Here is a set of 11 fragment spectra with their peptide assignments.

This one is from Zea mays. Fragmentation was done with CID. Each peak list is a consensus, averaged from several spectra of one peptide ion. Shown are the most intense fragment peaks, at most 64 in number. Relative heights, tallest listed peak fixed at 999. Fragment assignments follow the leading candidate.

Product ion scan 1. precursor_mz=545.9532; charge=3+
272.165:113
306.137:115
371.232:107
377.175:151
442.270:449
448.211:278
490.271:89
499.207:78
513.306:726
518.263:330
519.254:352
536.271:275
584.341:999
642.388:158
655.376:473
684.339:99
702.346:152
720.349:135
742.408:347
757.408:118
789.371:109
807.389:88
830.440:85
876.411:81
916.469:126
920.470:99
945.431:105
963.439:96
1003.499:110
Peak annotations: 272.17 = y2 +PR, 371.23 = y3 +V, 442.27 = y4 +A, 513.31 = y5 +A, 584.34 = y6 +A, 655.38 = y7 +A, 742.41 = y8 +S, 916.47 = y10 +SS, 1003.50 = y11 +S, 536.27 = b6, 720.35 = b8 +PS, 807.39 = b9 +S, 306.14 = b3-NH3, 377.18 = b4-NH3, 448.21 = b5-NH3, 518.26 = b6-H2O, 702.35 = b8-H2O, 789.37 = b9-H2O, 876.41 = b10-H2O, 963.44 = b11-H2O
Putative IDs:
  QPPAAAPSSSSAAAAVPR	almost certain, 99%
Mods: none
Matched intensity: 82%
Cleavages seen: 11 of 17
Order taken from the database: Q1-A6, P17-R18

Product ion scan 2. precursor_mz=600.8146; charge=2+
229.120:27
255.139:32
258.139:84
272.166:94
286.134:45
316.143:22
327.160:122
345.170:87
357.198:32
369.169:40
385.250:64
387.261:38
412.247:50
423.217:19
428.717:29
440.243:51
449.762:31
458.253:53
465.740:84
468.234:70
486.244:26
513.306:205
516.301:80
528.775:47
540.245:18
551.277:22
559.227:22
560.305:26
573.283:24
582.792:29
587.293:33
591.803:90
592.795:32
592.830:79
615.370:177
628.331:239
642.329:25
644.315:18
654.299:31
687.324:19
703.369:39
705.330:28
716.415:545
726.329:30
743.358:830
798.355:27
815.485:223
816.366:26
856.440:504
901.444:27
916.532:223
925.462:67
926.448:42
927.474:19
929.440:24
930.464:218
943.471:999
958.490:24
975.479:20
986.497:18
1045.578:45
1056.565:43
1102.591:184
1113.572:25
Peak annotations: 272.17 = y2 +PR, 385.25 = y3 +L, 513.31 = y4 +Q, 628.33 = y5 +D, 743.36 = y6 +D, 856.44 = y7 +L, 428.72 = y7 2+, 943.47 = y8 +S, 1056.57 = y9 +L, 528.78 = y9 2+, 1113.57 = y10 +G, 258.14 = b3 +SGL, 345.17 = b4 +S, 458.25 = b5 +L, 573.28 = b6 +D, 816.37 = b8 +DQ, 929.44 = b9 +L, 255.14 = y2-NH3, 726.33 = y6-NH3, 925.46 = y8-H2O, 926.45 = y8-NH3, 327.16 = b4-H2O, 440.24 = b5-H2O, 798.36 = b8-H2O, 901.44 = a9, 591.80 = prec-H2O 2+, 316.14 = internal SLD
Putative IDs:
  SGLSLDDQLPR	almost certain, 99%
Mods: none
Matched intensity: 59%
Cleavages seen: 9 of 10
Order taken from the database: P10-R11

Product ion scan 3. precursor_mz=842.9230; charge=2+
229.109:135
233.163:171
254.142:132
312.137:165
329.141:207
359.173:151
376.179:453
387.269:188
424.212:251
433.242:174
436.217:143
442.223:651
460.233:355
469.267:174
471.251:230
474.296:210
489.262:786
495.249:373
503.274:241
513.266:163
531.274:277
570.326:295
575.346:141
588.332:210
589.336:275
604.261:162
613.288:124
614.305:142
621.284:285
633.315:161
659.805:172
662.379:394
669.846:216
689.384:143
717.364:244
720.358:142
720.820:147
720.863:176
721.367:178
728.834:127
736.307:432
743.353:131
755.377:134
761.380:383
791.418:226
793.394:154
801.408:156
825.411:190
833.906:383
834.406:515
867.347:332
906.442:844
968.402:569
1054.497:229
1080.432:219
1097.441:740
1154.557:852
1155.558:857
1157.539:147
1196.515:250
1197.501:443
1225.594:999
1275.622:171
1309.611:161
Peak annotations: 387.27 = y3 +VLR, 474.30 = y4 +S, 575.35 = y5 +T, 662.38 = y6 +S, 791.42 = y7 +E, 906.44 = y8 +D, 1154.56 = y10 +TF, 1225.59 = y11 +A, 613.29 = y11 2+, 669.85 = y12 2+ +L, 720.36 = y13 2+ +T, 460.23 = b5, 531.27 = b6 +A, 755.38 = y14-NH3 2+, 329.14 = b4-H2O, 442.22 = b5-H2O, 513.27 = b6-H2O, 614.31 = b7-H2O, 761.38 = b8-H2O, 503.27 = a6, 833.91 = prec-H2O 2+, 834.41 = prec-NH3 2+, 433.24 = internal LATF, 720.86 = y13 2+ isotope, 721.37 = y13 2+ 2nd isotope, 1155.56 = y10 isotope
Putative IDs:
  SASTLATFDESTSVLR	almost certain, 99%
Mods: none
Matched intensity: 49%
Cleavages seen: 10 of 15
Order taken from the database: S1-S3, T7-F8, V14-R16

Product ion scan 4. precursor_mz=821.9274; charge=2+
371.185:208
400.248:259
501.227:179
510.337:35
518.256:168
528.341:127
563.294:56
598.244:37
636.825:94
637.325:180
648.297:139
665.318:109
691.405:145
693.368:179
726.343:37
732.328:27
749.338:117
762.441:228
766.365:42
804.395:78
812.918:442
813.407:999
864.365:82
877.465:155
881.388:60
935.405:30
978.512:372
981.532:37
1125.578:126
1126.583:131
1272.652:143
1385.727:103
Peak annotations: 400.25 = y4, 528.34 = y5 +K, 691.41 = y6 +Y, 762.44 = y7 +A, 877.47 = y8 +D, 978.51 = y9 +T, 1125.58 = y10 +F, 563.29 = y10 2+, 1272.65 = y11 +F, 636.83 = y11 2+, 1385.73 = y12 +I, 693.37 = y12 2+, 371.19 = b3 +QEI, 518.26 = b4 +F, 665.32 = b5 +F, 766.37 = b6 +T, 881.39 = b7 +D, 501.23 = b4-NH3, 648.30 = b5-NH3, 749.34 = b6-NH3, 864.37 = b7-NH3, 935.41 = b8-NH3, 637.33 = a5, 812.92 = prec-H2O 2+, 813.41 = prec-NH3 2+, 1126.58 = y10 isotope
Putative IDs:
  QEIFFTDAYKPVGK	almost certain, 99%
Mods: none
Matched intensity: 95%
Cleavages seen: 9 of 13
Protein: Indole-3-acetaldehyde oxidase (AO2, O23888)
Order taken from the database: Q1-E2, P11-K14

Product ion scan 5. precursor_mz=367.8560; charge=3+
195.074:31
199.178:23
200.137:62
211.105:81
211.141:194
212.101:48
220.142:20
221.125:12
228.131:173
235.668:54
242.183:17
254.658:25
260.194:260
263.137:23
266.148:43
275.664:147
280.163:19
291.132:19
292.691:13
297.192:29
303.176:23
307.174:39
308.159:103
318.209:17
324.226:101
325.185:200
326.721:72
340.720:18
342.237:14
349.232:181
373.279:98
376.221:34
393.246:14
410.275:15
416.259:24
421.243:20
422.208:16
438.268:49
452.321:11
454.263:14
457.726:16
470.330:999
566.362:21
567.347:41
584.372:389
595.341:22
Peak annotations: 303.18 = y2 +QR, 416.26 = y3 +L
Putative IDs:
  QELDEALQR	highly likely, 90%
Mods: none
Matched intensity: 1%
Cleavages seen: 2 of 8
Order taken from the database: Q1-A6, Q8-R9

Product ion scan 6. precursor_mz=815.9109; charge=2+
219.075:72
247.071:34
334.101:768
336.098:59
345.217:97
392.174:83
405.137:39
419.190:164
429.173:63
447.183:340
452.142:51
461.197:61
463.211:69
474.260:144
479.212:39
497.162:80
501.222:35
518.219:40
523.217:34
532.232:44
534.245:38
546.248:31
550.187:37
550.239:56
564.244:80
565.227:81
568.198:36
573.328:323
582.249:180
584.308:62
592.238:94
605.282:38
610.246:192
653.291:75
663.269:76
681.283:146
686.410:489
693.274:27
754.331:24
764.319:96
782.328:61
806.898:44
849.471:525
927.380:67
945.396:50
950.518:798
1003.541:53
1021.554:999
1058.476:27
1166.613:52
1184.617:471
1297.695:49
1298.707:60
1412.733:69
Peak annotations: 345.22 = y3 +GLR, 474.26 = y4 +E, 573.33 = y5 +V, 686.41 = y6 +I, 849.47 = y7 +Y, 950.52 = y8 +T, 1021.55 = y9 +A, 1184.62 = y10 +Y, 1297.70 = y11 +L, 1412.73 = y12 +D, 219.08 = b2 +SM, 334.10 = b3 +D, 447.18 = b4 +L, 610.25 = b5 +Y, 681.28 = b6 +A, 782.33 = b7 +T, 945.40 = b8 +Y, 1058.48 = b9 +I, 1003.54 = y9-H2O, 1166.61 = y10-H2O, 429.17 = b4-H2O, 592.24 = b5-H2O, 663.27 = b6-H2O, 764.32 = b7-H2O, 927.38 = b8-H2O, 419.19 = a4, 582.25 = a5, 653.29 = a6, 754.33 = a7, 806.90 = prec-H2O 2+, 247.07 = internal MD, 392.17 = internal DLY, 463.21 = internal DLYA, 523.22 = internal MDLY, 1298.71 = y11 isotope
Putative IDs:
  SMDLYATYIVEGLR	almost certain, 99%
Mods: none
Matched intensity: 88%
Cleavages seen: 10 of 13
Order taken from the database: S1-M2, G12-R14

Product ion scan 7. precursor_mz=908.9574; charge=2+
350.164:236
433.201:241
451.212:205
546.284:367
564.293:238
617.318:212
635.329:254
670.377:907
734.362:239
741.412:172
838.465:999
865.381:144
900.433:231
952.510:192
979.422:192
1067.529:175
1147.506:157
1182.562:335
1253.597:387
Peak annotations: 670.38 = y7, 741.41 = y8 +A, 838.47 = y9 +P, 952.51 = y10 +N, 1067.53 = y11 +D, 1182.56 = y12 +D, 1253.60 = y13 +A, 734.36 = y15 2+ +TL, 350.16 = b3 +SYV, 451.21 = b4 +T, 564.29 = b5 +L, 635.33 = b6 +A, 865.38 = b8 +DD, 979.42 = b9 +N, 1147.51 = b11 +PA, 433.20 = b4-H2O, 546.28 = b5-H2O, 617.32 = b6-H2O, 900.43 = prec-NH3 2+
Putative IDs:
  SYVTLADDNPAPNGGVVK	almost certain, 99%
Mods: none
Matched intensity: 100%
Cleavages seen: 9 of 17
Order taken from the database: S1-V3, P12-K18

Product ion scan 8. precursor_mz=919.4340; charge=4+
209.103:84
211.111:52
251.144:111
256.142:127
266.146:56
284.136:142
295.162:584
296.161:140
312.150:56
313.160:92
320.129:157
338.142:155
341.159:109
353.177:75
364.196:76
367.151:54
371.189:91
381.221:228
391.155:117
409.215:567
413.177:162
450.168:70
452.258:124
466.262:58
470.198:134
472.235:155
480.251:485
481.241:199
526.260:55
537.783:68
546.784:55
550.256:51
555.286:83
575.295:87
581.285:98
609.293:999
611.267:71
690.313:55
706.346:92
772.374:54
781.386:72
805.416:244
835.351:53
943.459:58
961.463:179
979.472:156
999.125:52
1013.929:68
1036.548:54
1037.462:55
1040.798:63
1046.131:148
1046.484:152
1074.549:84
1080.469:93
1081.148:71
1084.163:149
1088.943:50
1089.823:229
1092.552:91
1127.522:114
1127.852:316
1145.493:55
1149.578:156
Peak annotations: 295.16 = y2 +IY, 409.22 = b4, 480.25 = b5 +A, 609.29 = b6 +E, 706.35 = b7 +P, 805.42 = b8 +V, 979.47 = b10 +SS, 1092.55 = b11 +I, 546.78 = b11 2+, 1149.58 = b12 +G, 575.30 = b12 2+, 781.39 = b15 2+ +PWE, 1046.13 = b29 3+, 1089.82 = b30 3+ +M, 1127.52 = b31 3+ +I, 961.46 = b10-H2O, 481.24 = b10-H2O 2+, 1074.55 = b11-H2O, 537.78 = b11-H2O 2+, 772.37 = b15-H2O 2+, 381.22 = a4, 452.26 = a5, 209.10 = internal HA, 251.14 = internal IH, 256.14 = internal PW-CO, 284.14 = internal PW, 320.13 = internal HAE-H2O, 338.14 = internal HAE, 341.16 = internal GPW, 371.19 = internal PVSS, 413.18 = internal PWE, 470.20 = internal GPWE, 472.24 = internal DKLD, 526.26 = internal PWEL, 296.16 = y2 isotope, 1127.85 = b31 3+ isotope
Putative IDs:
  SAIHAEPVSSIGPWELC[Carbamidomethyl]TDKLDFDHDAGSMIIY	highly likely, 90%
Mods: carbamidomethylation on C17
Matched intensity: 77%
Cleavages seen: 12 of 32
Order taken from the database: S1-H4, P13-E15, L16-S29, I32-Y33

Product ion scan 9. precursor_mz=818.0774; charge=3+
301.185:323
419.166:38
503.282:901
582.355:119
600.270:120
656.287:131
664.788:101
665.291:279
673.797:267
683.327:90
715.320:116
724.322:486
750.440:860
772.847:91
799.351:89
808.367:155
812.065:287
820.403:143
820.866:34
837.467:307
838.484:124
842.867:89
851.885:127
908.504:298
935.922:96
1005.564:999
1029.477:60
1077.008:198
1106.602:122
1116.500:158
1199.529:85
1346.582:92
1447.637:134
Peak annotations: 301.19 = y3 +PGK, 582.36 = y6 +PAL, 750.44 = y8 +PA, 837.47 = y9 +S, 908.50 = y10 +A, 1005.56 = y11 +P, 503.28 = y11 2+, 1106.60 = y12 +T, 1029.48 = b9, 1116.50 = b10 +S, 1346.58 = b12 +TE, 673.80 = b12 2+, 1447.64 = b13 +T, 724.32 = b13 2+, 772.85 = b14 2+ +P, 808.37 = b15 2+ +A, 851.89 = b16 2+ +S, 935.92 = b18 2+ +PA, 665.29 = b6-NH3, 1199.53 = b11-H2O, 600.27 = b11-H2O 2+, 664.79 = b12-H2O 2+, 715.32 = b13-H2O 2+, 799.35 = b15-H2O 2+, 842.87 = b16-H2O 2+, 812.07 = prec-H2O 3+, 419.17 = internal STET, 838.48 = y9 isotope
Putative IDs:
  TMAIQHFEASTETPASPAPALPGK	highly likely, 90%
Mods: none
Matched intensity: 92%
Cleavages seen: 9 of 23
Order taken from the database: T1-A9, T11-E12, P17-A18, P19-L21, P22-K24

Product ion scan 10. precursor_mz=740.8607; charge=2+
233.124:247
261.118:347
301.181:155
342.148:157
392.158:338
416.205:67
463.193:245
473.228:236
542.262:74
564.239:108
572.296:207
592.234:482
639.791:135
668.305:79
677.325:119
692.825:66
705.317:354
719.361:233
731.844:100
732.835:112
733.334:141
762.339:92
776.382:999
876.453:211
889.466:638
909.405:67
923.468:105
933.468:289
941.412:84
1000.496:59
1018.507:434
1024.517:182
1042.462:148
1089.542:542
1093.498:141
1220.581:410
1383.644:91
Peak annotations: 301.18 = y3 +GPK, 416.21 = y4 +D, 473.23 = y5 +G, 572.30 = y6 +V, 719.36 = y7 +F, 776.38 = y8 +G, 889.47 = y9 +L, 1018.51 = y10 +E, 1089.54 = y11 +A, 1220.58 = y12 +M, 1383.64 = y13 +Y, 261.12 = b2 +PY, 392.16 = b3 +M, 463.19 = b4 +A, 592.23 = b5 +E, 705.32 = b6 +L, 762.34 = b7 +G, 909.41 = b8 +F, 1000.50 = y10-H2O, 233.12 = a2, 564.24 = a5, 677.33 = a6, 731.84 = prec-H2O 2+
Putative IDs:
  PYMAELGFVGDGPK	almost certain, 99%
Mods: none
Matched intensity: 77%
Cleavages seen: 11 of 13
Protein: Sulfite reductase [ferredoxin], chloroplastic (SIR, O23813)
Order taken from the database: G12-K14

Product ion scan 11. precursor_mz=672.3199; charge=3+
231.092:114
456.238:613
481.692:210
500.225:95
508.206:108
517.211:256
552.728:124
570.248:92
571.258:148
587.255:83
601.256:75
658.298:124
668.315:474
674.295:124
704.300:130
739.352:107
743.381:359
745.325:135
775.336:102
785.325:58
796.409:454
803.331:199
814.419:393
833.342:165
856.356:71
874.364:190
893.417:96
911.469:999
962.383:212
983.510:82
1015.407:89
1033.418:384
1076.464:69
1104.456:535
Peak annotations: 743.38 = y7, 814.42 = y8 +A, 911.47 = y9 +P, 456.24 = y9 2+, 231.09 = b2 +TE, 704.30 = b6, 833.34 = b7 +E, 962.38 = b8 +E, 481.69 = b8 2+, 1033.42 = b9 +A, 517.21 = b9 2+, 1104.46 = b10 +A, 552.73 = b10 2+, 601.26 = b11 2+ +P, 796.41 = y8-H2O, 1015.41 = b9-H2O, 508.21 = b9-H2O 2+, 1076.46 = a10
Putative IDs:
  TEESKEEEAAPAAAEEVKP	highly likely, 90%
Mods: none
Matched intensity: 71%
Cleavages seen: 8 of 18
Order taken from the database: T1-E2, E3-E6, A13-P19